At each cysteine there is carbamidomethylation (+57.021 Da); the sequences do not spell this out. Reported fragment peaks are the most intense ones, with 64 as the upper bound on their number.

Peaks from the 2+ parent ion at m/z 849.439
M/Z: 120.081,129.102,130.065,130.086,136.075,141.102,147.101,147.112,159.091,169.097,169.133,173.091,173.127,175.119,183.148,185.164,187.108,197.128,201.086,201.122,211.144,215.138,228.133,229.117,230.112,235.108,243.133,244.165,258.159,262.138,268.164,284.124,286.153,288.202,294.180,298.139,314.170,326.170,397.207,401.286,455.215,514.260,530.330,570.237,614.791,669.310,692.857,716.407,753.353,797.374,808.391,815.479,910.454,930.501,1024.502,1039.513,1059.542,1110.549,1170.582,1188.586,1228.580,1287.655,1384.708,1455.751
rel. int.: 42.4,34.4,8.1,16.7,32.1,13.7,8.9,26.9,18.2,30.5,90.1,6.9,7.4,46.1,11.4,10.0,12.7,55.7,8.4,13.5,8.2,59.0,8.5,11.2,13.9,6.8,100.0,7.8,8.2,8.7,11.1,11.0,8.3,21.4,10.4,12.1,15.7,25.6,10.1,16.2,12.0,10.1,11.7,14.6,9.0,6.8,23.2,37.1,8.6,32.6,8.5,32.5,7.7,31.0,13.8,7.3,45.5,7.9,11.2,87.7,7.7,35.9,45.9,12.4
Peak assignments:
175.12	y1 +R
288.20	y2 +L
401.29	y3 +I
530.33	y4 +E
716.41	y5 +W
815.48	y6 +V
930.50	y7 +D
1059.54	y8 +E
1188.59	y9 +E
1287.66	y10 +V
1384.71	y11 +P
692.86	y11++
1455.75	y12 +A
243.13	b2 +LE
314.17	b3 +A
1170.58	y9-H2O
215.14	a2
141.10	AP-CO internal
169.10	AP internal
169.13	PV-CO internal
173.09	EA-CO internal
197.13	PV internal
201.09	EA internal
201.12	VE-CO internal
229.12	VE internal
258.16	VW-CO internal
268.16	APV internal
286.15	VW internal
298.14	EAP internal
326.17	PVE internal
397.21	EAPV internal
455.22	PVEE internal
570.24	PVEED internal
669.31	PVEEDV internal
159.09	W immonium
First choice: LEAPVEEDVWEILR
P(correct): 99%
PTMs: none
Monoisotopic mass: 1696.8672 Da
Share of listed intensity explained: 71%
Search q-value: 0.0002
Measured neutral mass: 1696.863 Da
Stretches of unproven order: L1-E2

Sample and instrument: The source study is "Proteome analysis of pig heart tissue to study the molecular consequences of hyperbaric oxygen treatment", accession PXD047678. The sample was obtained from Sus scrofa domesticus. Sample conditions: material: heart tissue (left ventricle); treatment: control (normobaric ventilation); extract: Triton X-100 insoluble pellet (myofilaments). Protein cleavage by trypsin. Recorded with HCD fragmentation (instrument: Q Exactive).